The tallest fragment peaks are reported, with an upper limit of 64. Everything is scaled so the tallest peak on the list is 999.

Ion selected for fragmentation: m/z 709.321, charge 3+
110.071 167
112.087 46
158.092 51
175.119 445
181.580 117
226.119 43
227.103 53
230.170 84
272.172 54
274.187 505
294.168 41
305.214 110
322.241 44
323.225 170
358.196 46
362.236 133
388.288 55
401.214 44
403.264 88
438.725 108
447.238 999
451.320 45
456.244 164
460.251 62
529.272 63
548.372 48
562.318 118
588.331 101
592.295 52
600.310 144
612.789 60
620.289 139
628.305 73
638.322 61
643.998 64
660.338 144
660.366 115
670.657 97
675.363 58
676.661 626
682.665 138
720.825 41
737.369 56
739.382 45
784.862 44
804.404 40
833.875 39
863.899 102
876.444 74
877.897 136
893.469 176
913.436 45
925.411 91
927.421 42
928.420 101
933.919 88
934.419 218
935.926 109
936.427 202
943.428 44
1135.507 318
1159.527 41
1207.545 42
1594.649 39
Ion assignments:
m/z 175.119: y(1) +R
m/z 274.187: y(2) +V
m/z 460.251: y(4) +GE
m/z 362.236: b(1) +[TMTpro]-G
m/z 588.331: b(3) +PE
m/z 675.363: b(4) +S
m/z 804.404: b(5) +E
m/z 1135.507: b(8) +SED
m/z 158.092: y(1)-NH3
m/z 529.272: y(5)-H3PO4
m/z 600.310: y(6)-H3PO4
m/z 893.469: y(8)-H3PO4
m/z 447.238: y(8)-H3PO4++
m/z 612.789: y(11)-H3PO4++
m/z 720.825: y(13)-H3PO4++
m/z 833.875: y(15)-H3PO4++
m/z 784.862: b(12)-H3PO4++
m/z 877.897: b(14)-H3PO4++
m/z 676.661: prec-H3PO4+++
m/z 227.103: PE internal
m/z 294.168: HR internal
m/z 110.071: immonium H
m/z 112.087: immonium R-NH3
m/z 305.214: cleaved tag
Putative peptide: [TMTpro]-GPESESEDHRAS[Phospho]GEVR, almost certain
Formula: C76[13C]7H134N25[15N]2O36P
Theoretical neutral mass: 2124.9398 Da
Explained intensity: 56%
Source protein: DNA-dependent protein kinase catalytic subunit (PRKDC, P78527)
Taxon: Homo sapiens
Neutral mass: 2124.941 Da
Order taken from the database: P2-E3, S6-D8, H9-S12, G13-E14

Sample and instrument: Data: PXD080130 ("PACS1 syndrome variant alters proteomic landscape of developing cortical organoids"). The sample material stems from Homo sapiens. Experimental condition: material: cortical organoids. The digestion used trypsin. Fragment spectra were generated by HCD and measured on Orbitrap Fusion Lumos.